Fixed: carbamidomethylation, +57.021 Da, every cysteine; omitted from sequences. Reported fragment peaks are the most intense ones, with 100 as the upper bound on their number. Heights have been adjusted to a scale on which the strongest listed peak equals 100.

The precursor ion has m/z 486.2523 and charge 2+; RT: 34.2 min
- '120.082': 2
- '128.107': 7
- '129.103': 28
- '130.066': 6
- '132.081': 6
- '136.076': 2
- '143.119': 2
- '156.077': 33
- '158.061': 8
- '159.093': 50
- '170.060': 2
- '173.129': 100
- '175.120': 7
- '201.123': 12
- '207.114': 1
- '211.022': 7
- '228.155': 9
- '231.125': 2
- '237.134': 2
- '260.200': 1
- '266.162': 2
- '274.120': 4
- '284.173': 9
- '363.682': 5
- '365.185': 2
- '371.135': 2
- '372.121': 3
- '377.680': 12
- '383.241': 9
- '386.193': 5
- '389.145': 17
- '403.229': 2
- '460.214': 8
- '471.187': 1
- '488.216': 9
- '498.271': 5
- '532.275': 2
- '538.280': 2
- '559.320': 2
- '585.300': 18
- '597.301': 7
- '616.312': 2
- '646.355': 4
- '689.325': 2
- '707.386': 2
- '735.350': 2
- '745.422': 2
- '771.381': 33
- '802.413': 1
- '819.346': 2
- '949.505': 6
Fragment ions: 156.077 y1, 159.093 immonium W, 173.129 a2, 201.123 b2, 266.162 y2-H2O, 274.120 WS internal, 284.173 y2, 371.135 WSD-H2O internal, 377.680 y6-NH3++, 383.241 y3, 386.193 y6++, 389.145 WSD internal, 488.216 WSDV internal, 498.271 y4, 585.300 y5, 771.381 y6
Proposed sequence: SIWSDVKH
Est. probability: 99%
Other contenders: none
Modified residues: none
Chemical formula: C44H66N12O13
Calculated mass: 970.4872 Da
Error: +2.9 ppm
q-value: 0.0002
From protein: Cytochrome c1 (BruAb1_1530, Q57BX6)
Protein positions: 288-295
Organism: Brucella abortus
Observed mass: 970.490 Da
Order not shown by the fragments: S1-I2

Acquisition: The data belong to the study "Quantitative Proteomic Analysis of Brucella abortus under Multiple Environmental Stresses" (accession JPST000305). The sample was sourced from Brucella abortus. Recorded for this sample: strain: 104-M; material: cells. The digestion used trypsin. Acquisition was done on Q Exactive.